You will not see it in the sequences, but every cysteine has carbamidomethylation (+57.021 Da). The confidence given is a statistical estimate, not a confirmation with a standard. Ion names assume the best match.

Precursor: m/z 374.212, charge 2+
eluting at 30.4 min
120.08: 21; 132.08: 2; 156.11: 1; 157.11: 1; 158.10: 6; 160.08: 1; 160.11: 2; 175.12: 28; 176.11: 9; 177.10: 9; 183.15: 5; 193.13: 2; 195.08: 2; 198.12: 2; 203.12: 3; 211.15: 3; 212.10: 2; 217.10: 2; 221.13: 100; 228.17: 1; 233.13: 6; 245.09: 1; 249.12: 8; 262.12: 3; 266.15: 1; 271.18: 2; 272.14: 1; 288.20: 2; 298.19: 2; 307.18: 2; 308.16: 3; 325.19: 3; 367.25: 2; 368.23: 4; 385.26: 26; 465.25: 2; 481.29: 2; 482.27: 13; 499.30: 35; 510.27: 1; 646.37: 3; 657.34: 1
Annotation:
  175.12 y1
  288.20 y2
  385.26 y3
  499.30 y4
  646.37 y5
  249.12 b2
  157.11 y1-H2O
  271.18 y2-NH3
  367.25 y3-H2O
  368.23 y3-NH3
  481.29 y4-H2O
  482.27 y4-NH3
  221.13 a2
  183.15 int PI-CO
  211.15 int PI
  212.10 int NP
  262.12 int FN
  325.19 int NPI
  120.08 F immonium
Possible peptides: {"TFNPIR": 0.99}
Elemental formula: C34H54N10O9 | Organism: Homo sapiens | Neutral mass: 746.409 Da

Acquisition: This sample is of Homo sapiens origin. Proteins were cut into peptides with trypsin. Precursor fragmentation: HCD.